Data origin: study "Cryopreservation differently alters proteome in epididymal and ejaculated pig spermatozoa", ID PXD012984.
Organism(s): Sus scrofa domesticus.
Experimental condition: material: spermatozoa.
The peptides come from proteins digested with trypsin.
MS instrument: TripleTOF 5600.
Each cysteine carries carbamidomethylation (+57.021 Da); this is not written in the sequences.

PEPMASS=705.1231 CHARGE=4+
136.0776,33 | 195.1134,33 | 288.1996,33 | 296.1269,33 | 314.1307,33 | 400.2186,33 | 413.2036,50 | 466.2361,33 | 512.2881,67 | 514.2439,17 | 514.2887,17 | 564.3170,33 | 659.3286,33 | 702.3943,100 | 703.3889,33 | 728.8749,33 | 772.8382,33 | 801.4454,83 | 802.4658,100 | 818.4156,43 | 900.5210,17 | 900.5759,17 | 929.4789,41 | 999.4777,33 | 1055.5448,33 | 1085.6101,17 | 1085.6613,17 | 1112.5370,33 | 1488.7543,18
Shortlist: {"ETTVVWDKLTGEPLYNAVVWLDLR": "low"}
Observed mass: 2816.463 Da
Explained peaks: 136.0776 imm. Y, 288.1996 y2, 314.1307 b3-H2O, 413.2036 b4-H2O, 702.3943 y5, 728.8749 b13²⁺, 900.5210 y7, 1055.5448 b9-NH3, 1085.6101 y9